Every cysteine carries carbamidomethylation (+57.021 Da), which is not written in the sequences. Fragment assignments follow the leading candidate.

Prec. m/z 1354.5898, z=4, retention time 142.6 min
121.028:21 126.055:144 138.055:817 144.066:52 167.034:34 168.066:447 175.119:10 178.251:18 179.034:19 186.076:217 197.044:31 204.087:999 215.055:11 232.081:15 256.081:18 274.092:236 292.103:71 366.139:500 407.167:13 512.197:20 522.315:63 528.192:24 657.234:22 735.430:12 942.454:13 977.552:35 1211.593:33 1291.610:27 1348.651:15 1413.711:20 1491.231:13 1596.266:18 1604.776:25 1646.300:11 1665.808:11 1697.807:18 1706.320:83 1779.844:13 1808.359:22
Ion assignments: 175.12 = y(1); 522.32 = y(4); 735.43 = y(6); 977.55 = y(8); 1413.71 = y(12); 1665.81 = y(14); 942.45 = y(16)++; 1211.59 = y(21)++; 1291.61 = y(22)++; 138.06 = HexNAc fragment; 144.07 = HexNAc fragment; 168.07 = HexNAc-2H2O; 186.08 = HexNAc-H2O; 204.09 = HexNAc; 274.09 = NeuAc-H2O; 292.10 = NeuAc; 366.14 = HexHexNAc; 512.20 = HexHexNAcFuc; 528.19 = Hex2HexNAc; 657.23 = HexHexNAcNeuAc; 1604.78 = Y0++; 1706.32 = Y1++
Best candidate: INGTQICPNDLVAFHDFSSDLENVPHLR plus an N-glycan near 2206 Da; its composition is open, taking the precursor as the M+1 isotope peak
Probability: 0.90
Neutral mass: 5414.330 Da

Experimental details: The sample derives from Homo sapiens. Conditions of this sample: material: intervertebral disc; extract: 4M guanidine hydrochloride extract, tryptic peptides; fraction: high pH reversed-phase fraction 2. The protease here was trypsin. Data were collected with HCD fragmentation on Orbitrap Fusion Lumos.